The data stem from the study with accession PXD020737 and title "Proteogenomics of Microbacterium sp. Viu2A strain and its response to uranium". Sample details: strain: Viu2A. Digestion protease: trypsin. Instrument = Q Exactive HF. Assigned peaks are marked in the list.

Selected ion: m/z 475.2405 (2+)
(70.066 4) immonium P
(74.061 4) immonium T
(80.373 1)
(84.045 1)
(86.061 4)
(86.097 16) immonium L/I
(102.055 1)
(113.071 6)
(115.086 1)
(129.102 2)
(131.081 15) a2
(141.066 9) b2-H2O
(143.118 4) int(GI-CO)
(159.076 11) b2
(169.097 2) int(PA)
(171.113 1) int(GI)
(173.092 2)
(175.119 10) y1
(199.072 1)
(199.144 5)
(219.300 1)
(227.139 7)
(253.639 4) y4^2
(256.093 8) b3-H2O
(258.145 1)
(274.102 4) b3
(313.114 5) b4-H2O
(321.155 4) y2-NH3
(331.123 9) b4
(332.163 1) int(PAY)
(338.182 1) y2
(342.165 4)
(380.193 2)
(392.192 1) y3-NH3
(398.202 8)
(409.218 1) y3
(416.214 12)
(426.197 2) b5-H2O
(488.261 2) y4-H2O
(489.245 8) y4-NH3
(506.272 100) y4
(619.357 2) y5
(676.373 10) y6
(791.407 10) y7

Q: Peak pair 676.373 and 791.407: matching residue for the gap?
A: Between the peaks lies a gap of 115.034, matching aspartate (D), for which the residue mass is 115.027.

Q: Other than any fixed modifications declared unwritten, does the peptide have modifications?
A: No, none to report.

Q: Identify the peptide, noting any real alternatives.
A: GTDGIPAYR
Estimated probability: 99%
Alternatives: nothing close